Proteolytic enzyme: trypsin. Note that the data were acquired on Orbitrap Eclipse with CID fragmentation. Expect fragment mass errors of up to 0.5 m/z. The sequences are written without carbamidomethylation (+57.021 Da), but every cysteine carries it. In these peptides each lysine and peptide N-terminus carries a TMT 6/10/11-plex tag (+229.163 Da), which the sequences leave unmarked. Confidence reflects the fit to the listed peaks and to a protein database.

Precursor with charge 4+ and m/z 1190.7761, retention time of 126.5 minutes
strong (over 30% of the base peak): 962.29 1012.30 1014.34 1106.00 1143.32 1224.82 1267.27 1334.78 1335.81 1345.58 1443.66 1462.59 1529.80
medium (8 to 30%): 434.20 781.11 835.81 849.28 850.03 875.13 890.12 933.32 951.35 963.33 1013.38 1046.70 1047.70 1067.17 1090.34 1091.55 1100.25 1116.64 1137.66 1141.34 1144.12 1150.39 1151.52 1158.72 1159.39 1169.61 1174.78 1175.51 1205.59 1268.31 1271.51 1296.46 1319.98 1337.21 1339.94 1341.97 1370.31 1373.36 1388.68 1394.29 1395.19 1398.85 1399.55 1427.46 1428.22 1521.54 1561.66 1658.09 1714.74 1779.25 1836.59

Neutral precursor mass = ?
The expression (m/z − 1.00728) × 4 evaluates to 4759.075 Da.

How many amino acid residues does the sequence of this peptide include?
39 residues.

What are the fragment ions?
* 434.20 = y4
* 875.13 = y7
* 962.29 = y8
* 1090.34 = y9
* 1205.59 = y10
* 1561.66 = y13
* 1373.36 = y35+++
* 781.11 = b12++
* 1012.30 = b16++
* 1334.78 = b21++
* 1398.85 = b22++
* 1714.74 = b28++
* 1143.32 = b28+++
* 1267.27 = b31+++
* 1394.29 = b34+++
* 1529.80 = b38+++
* 1175.51 = y20-H2O++
* 1427.46 = b23++ or y24++
* 1658.09 = b27++ or y28++
* 963.33 = y8 isotope

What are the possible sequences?
AREGVMEFLLANHPLDCPICDQGGECDLQDQSM[+15.9949]M[+15.9949]FGSDR, near certain, 99%

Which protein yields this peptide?
NADH-ubiquinone oxidoreductase 75 kDa subunit, mitochondrial (Ndufs1, Q91VD9), residues 112 to 150.

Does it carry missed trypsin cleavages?
Missed sites: 1, after R2.

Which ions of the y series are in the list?
y4, y7, y8, y9, y10, y13 and y35.

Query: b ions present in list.
b12, b16, b21, b22, b28, b31, b34 and b38.